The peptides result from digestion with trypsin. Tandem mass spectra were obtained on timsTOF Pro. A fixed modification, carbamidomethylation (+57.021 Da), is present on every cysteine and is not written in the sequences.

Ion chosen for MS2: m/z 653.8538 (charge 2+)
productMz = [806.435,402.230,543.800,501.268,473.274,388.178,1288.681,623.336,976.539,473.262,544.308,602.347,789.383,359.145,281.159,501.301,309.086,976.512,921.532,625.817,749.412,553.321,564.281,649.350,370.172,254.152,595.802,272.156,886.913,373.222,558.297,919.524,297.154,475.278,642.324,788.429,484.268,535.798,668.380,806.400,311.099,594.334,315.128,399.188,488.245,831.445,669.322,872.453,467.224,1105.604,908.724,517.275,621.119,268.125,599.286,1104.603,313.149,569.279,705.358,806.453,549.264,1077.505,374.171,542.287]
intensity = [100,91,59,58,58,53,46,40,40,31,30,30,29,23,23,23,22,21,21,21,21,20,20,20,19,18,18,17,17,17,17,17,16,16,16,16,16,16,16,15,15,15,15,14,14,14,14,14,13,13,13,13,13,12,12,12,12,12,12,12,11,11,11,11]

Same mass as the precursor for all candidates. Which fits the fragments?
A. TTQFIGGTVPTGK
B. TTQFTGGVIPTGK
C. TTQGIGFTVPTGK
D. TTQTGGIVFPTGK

TTQGIGFTVPTGK, choice C.

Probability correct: 0.99
Explained peaks: 806.435 [y8]; 402.230 [y4]; 543.800 [y11-H2O++]; 501.268 [b5]; 388.178 [b4]; 976.539 [y10]; 602.347 [y6]; 789.383 [b8-NH3]; 501.301 [y5]; 749.412 [y7]; 370.172 [b4-H2O]; 558.297 [b6]; 919.524 [y9]; 788.429 [y8-H2O]; 484.268 [y5-NH3]; 806.400 [b8]; 594.334 [y12-H2O++]; 1105.604 [y11 isotope]; 1104.603 [y11]; 313.149 [b3-H2O]; 705.358 [b7]